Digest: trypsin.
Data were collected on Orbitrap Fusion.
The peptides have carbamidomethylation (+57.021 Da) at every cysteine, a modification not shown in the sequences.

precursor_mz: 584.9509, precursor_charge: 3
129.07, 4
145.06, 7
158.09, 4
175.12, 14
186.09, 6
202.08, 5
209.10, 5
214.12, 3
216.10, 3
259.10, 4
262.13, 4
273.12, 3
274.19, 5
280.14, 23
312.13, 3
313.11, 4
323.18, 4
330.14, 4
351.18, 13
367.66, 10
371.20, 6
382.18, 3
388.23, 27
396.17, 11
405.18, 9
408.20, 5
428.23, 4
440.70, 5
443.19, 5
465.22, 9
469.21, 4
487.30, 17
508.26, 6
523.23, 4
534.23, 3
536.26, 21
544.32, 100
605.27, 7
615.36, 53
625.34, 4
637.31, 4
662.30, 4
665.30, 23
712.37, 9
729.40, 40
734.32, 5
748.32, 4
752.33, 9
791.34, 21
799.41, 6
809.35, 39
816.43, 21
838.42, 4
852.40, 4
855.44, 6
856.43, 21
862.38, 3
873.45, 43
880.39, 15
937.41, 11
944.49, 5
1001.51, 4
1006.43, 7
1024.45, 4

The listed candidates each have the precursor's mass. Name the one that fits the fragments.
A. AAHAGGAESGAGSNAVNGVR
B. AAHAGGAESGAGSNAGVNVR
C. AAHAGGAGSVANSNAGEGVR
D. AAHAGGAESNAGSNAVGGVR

Final answer: B, AAHAGGAESGAGSNAGVNVR. Number of matched b and y ions: 24 for A, 26 for B, 7 for C and 15 for D.

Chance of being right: 99%
Fragment ions: 129.07 (internal AG) | 145.06 (internal SG) | 158.09 (y1-NH3) | 175.12 (y1) | 186.09 (internal NA) | 202.08 (internal SN) | 209.10 (internal AH) | 214.12 (internal VN) | 216.10 (internal SGA) | 259.10 (internal GSN) | 262.13 (b3-H2O) | 273.12 (internal SNA) | 274.19 (y2) | 280.14 (b3) | 323.18 (a4) | 330.14 (internal AGSN) | 351.18 (b4) | 367.66 (b9-H2O++) | 371.20 (y3-NH3) | 388.23 (y3) | 396.17 (b10-H2O++) | 405.18 (b10++) | 408.20 (b5) | 428.23 (y9-H2O++) | 440.70 (b11++) | 465.22 (b6) | 469.21 (b12++) | 487.30 (y4) | 508.26 (a7) | 536.26 (b7) | 544.32 (y5) | 605.27 (b15++) | 615.36 (y6) | 637.31 (a8) | 665.30 (b8) | 712.37 (y7-NH3) | 729.40 (y7) | 734.32 (b9-H2O) | 752.33 (b9) | 791.34 (b10-H2O) | 799.41 (y8-NH3) | 809.35 (b10) | 816.43 (y8) | 852.40 (a11) | 855.44 (y9-H2O) | 856.43 (y9-NH3) | 862.38 (b11-H2O) | 873.45 (y9) | 880.39 (b11) | 937.41 (b12) | 944.49 (y10) | 1001.51 (y11) | 1006.43 (b13-H2O) | 1024.45 (b13)